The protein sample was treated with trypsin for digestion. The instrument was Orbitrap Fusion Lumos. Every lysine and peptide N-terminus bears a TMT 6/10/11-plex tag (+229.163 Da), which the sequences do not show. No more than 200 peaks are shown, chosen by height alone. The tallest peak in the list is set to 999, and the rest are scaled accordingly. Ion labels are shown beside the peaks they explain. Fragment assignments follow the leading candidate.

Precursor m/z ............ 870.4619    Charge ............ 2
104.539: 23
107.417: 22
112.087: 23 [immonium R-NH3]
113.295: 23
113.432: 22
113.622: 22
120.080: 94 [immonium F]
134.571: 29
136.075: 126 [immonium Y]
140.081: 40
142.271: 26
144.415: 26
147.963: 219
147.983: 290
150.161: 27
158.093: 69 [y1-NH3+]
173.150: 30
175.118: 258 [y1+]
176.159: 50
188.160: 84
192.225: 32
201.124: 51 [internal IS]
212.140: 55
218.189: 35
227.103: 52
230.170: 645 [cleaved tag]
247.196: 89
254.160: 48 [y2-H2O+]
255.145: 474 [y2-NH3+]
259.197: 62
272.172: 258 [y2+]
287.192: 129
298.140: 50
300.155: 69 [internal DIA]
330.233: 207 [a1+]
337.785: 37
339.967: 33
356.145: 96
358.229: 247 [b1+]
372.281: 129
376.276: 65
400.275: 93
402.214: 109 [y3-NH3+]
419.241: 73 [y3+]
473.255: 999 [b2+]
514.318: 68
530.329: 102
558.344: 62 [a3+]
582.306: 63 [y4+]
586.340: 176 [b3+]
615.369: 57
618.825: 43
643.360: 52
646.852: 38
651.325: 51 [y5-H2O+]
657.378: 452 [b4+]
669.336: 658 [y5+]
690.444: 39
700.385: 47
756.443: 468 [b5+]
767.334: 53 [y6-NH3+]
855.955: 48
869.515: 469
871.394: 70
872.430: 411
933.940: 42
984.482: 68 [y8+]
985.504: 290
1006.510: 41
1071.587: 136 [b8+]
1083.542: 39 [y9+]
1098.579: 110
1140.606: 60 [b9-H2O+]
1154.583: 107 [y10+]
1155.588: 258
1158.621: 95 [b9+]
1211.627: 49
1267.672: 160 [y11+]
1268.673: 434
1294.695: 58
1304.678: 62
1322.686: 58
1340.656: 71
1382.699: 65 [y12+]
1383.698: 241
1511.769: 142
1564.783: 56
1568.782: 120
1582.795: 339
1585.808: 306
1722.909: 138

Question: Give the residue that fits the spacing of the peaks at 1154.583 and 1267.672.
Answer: The spacing of 113.089 matches leucine or isoleucine (L/I), whose residue mass is 113.084.

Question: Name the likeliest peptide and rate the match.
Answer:
#1 QDIAVISDSYFPR (very high)

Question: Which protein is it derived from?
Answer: Laminin subunit gamma-1 (LAMC1, A0A8C0M627), residues 544 to 556; number of other genes with the same peptide: 1.

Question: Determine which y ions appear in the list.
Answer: y1, y2, y3, y4, y5, y8, y9, y10, y11 and y12.

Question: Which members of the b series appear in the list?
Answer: b1, b2, b3, b4, b5, b8 and b9.